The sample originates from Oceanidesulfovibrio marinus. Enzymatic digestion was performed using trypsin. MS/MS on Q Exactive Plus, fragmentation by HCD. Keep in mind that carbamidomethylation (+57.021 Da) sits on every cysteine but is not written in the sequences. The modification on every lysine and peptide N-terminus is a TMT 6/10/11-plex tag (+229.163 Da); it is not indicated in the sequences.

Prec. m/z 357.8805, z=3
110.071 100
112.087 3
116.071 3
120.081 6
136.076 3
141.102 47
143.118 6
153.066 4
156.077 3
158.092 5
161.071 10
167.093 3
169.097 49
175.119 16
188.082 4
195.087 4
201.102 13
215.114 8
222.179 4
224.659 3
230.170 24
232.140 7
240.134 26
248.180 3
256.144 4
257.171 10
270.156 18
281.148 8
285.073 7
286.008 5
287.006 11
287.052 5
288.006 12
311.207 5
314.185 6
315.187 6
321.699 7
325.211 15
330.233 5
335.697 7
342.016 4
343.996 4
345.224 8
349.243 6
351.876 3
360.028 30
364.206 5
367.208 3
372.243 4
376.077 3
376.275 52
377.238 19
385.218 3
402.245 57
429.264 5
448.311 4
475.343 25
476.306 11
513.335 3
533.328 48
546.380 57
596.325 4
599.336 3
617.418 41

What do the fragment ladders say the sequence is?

The neutral mass calculated from the precursor m/z 357.8805 and charge 3+ is 1070.620 Da.

y series, C-terminal end first, starting from the mass of water plus a proton (19.018):
y1 175.119: +156.101 = R
y2 232.140: +57.021 = G
y3 345.224: +113.084 = L/I
y4 402.245: +57.021 = G
y6 596.325: +194.080 = a gap, perhaps G + H
Mass difference, last y ion to MH+: 475.30 = a gap, perhaps F + V, after taking off the terminal +229.16

b series, N-terminal end first, starting from the mass of a proton (1.007):
b1 377.238: +376.231 = F with the terminal +229.16
b2 476.306: +99.068 = V
b3 533.328: +57.022 = G

From b 533.328, y 402.245 and the neutral mass: 137.06 = H

The peptide assignment is FVGHGIGR, for which the calculated mass is 1070.619 Da. The masses do not tell L from I, so that choice is not read from the ladders.

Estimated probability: 0.99
Assigned peaks:
- 175.119: y1
- 232.140: y2
- 345.224: y3
- 402.245: y4
- 270.156: y5^2+
- 596.325: y6
- 377.238: b1
- 476.306: b2
- 533.328: b3
- 335.697: b4^2+
- 364.206: b5^2+
- 158.092: y1-17
- 215.114: y2-17
- 385.218: y4-17
- 349.243: a1
- 448.311: a2
- 351.876: prec-18^3+
- 110.071: imm(H)
- 112.087: imm(R-17)
- 120.081: imm(F)
- 230.170: intact tag